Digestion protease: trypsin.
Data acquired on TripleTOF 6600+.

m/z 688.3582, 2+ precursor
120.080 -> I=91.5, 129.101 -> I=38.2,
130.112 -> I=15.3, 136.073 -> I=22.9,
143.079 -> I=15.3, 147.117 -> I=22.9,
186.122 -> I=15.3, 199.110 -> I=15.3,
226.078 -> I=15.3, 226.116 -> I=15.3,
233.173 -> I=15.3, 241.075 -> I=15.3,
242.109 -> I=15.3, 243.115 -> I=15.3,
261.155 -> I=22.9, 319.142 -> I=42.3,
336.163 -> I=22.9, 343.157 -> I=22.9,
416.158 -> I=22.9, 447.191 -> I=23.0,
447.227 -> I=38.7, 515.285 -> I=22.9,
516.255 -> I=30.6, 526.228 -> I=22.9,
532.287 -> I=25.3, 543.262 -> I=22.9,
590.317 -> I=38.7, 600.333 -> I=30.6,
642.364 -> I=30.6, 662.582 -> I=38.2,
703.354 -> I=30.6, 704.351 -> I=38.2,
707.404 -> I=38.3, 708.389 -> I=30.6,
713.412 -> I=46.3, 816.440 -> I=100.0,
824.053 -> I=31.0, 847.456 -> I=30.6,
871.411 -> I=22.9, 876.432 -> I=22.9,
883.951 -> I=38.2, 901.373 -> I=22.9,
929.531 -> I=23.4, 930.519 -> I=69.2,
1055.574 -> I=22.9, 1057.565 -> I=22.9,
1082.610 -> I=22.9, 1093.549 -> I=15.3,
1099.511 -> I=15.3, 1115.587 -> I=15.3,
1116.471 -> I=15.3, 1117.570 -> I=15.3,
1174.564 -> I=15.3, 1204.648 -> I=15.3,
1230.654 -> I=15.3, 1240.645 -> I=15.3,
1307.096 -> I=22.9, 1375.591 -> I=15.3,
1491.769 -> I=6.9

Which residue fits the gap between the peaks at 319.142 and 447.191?
The residue mass of glutamine (Q) is 128.059, which matches the gap of 128.049.

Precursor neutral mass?
Subtract 1.00728 from the m/z and multiply the result by 2: 1374.702 Da.

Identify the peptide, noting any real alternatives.
FGNQLLNAAWNK
Est. probability: 99%
Alternative assignments: n/a

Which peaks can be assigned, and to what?
immonium F = 120.080, y1-H2O+ = 129.101, y2+ = 261.155, b3+ = 319.142, b4+ = 447.191, y3+ = 447.227, b5-NH3+ = 543.262, y6+ = 703.354, y7+ = 816.440, y8+ = 929.531, y9+ = 1057.565

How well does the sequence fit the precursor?
Using the theoretical m/z of 688.3595, one obtains an error of -1.9 ppm.